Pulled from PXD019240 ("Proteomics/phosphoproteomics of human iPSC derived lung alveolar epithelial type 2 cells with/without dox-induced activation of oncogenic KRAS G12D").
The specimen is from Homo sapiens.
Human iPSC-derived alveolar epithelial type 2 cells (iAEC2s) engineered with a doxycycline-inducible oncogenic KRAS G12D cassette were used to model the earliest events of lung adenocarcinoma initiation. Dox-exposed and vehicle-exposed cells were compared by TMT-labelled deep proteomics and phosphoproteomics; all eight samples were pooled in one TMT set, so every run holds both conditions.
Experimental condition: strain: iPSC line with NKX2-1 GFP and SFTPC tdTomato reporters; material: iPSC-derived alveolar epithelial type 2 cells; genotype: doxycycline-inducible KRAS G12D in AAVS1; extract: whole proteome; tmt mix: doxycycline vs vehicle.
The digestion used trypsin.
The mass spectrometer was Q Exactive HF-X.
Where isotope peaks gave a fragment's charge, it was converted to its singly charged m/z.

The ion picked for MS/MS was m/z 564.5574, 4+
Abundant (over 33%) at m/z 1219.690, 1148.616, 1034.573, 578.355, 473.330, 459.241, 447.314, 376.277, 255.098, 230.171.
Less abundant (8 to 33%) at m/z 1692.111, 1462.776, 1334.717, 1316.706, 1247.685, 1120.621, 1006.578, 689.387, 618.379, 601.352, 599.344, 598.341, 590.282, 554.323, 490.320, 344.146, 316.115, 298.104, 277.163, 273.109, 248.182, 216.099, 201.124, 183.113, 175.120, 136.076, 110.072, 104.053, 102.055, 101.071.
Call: [TMT6plex]-GGDMSK[TMT6plex]NVSQSQMAK[TMT6plex], probability 99%
PTMs: a TMT 6/10/11-plex tag on the N-terminus, a TMT 6/10/11-plex tag on K6 and a TMT 6/10/11-plex tag on K15; Elemental formula: C85[13C]12H166N23[15N]3O30S2; Intensity explained: 62%; Backbone bonds with an ion: 10 of 14; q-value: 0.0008; Neutral mass: 2254.200 Da; Residues whose order the peaks leave open: G1-D3, S5-K6, S11-Q12
Fragment annotation: 101.071 immonium Q, 104.053 immonium M, 216.099 SQ internal, 230.171 intact tag, 376.277 y1, 447.314 y2, 459.241 b3, 578.355 y3, 590.282 b4, 689.387 y4-NH3, 1006.578 a6, 1034.573 b6, 1120.621 a7, 1148.616 b7, 1219.690 a8, 1247.685 b8, 1316.706 b9-H2O, 1334.717 b9, 1462.776 b10